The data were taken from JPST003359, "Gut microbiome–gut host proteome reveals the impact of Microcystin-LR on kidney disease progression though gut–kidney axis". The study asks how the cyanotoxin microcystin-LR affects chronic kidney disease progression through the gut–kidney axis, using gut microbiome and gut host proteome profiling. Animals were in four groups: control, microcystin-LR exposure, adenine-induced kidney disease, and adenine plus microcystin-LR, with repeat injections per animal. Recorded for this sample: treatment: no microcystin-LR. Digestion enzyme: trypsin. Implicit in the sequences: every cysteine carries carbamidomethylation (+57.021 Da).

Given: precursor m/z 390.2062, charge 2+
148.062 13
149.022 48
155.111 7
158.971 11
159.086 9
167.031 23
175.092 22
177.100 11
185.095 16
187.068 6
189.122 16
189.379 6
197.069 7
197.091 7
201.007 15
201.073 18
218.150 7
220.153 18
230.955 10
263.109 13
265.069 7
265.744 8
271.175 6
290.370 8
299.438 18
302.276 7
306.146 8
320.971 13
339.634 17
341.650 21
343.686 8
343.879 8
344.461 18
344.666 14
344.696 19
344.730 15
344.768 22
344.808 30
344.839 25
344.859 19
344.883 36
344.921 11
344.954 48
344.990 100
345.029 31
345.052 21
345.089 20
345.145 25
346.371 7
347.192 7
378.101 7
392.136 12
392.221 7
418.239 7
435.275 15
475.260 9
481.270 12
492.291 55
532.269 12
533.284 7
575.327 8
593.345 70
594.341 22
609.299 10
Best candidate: GETGFIR, medium, 75%
Fragment ions: b2+ 187.07; y2-NH3+ 271.18; b4+ 345.15; y3-NH3+ 418.24; y3+ 435.28; y4-NH3+ 475.26; y4+ 492.29; y5-H2O+ 575.33; y5+ 593.35